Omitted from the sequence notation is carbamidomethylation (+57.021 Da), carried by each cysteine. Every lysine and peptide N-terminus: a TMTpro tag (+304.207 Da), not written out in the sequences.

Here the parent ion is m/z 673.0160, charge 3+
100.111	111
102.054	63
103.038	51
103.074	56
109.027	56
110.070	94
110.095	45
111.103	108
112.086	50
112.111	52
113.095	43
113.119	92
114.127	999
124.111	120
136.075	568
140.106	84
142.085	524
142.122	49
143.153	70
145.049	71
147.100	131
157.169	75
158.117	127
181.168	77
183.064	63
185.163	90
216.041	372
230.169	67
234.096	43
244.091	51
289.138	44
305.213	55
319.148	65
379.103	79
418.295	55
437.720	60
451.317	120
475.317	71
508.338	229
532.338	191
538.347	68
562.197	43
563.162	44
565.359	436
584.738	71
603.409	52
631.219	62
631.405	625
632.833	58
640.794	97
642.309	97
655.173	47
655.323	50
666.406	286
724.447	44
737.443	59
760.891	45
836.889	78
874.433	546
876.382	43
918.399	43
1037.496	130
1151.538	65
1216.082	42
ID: INVY[+79.9663]YNEATGGK 0.99
Elemental formula: C75[13C]14H140N17[15N]4O29P | Theoretical neutral mass: 2016.0215 Da | Mass error: +2.3 ppm | Matched intensity: 45% | Protein: Tubulin beta-4B chain (TUBB4B, P68371) | Precursor neutral mass: 2016.026 Da | Order not shown by the fragments: none
Ion assignments: imm E = 102.054, imm Y = 136.075, imm Y(ph) = 216.041, tag ion = 305.213, b1 = 418.295, y1 = 451.317, y2 = 508.338, b2 = 532.338, y3 = 565.359, a3 = 603.409, b3 = 631.405, y4 = 666.406, y5 = 737.443, b4 = 874.433, b5 = 1037.496, b6 = 1151.538

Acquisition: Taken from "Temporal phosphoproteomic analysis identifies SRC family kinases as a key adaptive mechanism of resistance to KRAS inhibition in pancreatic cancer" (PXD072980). This one is from Homo sapiens. Sample details: strain: SW1990; material: pancreatic cancer cells. Digestion: trypsin. For these measurements the instrument was Orbitrap Exploris 480 and fragmentation was done by HCD.